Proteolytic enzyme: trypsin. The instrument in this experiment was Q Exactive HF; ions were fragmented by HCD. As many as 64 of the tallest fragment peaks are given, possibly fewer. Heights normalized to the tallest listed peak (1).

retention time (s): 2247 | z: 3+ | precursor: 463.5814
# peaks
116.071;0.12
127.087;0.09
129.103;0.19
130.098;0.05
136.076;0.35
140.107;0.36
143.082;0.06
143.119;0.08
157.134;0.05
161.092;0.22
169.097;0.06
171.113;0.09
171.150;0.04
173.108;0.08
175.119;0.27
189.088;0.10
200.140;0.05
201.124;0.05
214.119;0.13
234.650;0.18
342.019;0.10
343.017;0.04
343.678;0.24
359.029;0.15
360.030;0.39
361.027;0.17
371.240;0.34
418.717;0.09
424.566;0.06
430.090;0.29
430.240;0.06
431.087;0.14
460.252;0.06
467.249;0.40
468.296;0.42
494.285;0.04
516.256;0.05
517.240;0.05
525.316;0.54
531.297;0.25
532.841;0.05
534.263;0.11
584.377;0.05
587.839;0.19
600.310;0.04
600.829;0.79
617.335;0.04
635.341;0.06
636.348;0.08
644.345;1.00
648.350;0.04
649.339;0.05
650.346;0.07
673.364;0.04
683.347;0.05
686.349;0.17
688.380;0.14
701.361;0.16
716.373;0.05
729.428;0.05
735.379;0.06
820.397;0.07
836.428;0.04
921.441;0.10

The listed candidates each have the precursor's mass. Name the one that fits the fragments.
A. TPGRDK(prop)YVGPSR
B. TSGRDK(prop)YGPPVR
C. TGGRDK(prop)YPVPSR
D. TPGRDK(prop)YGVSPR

Best fit: B
The matched b and y ions number 2 for A, 12 for B, 2 for C and 2 for D.

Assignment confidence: highly likely
Matched peaks: 136.076: imm Y, 161.092: a2, 175.119: y1, 189.088: b2, 234.650: y4++, 371.240: y3, 468.296: y4, 517.240: b5, 525.316: y5, 600.829: y10++, 635.341: y11-H2O++, 644.345: y11++, 673.364: a6, 683.347: b6-H2O, 688.380: y6, 701.361: b6, 921.441: b8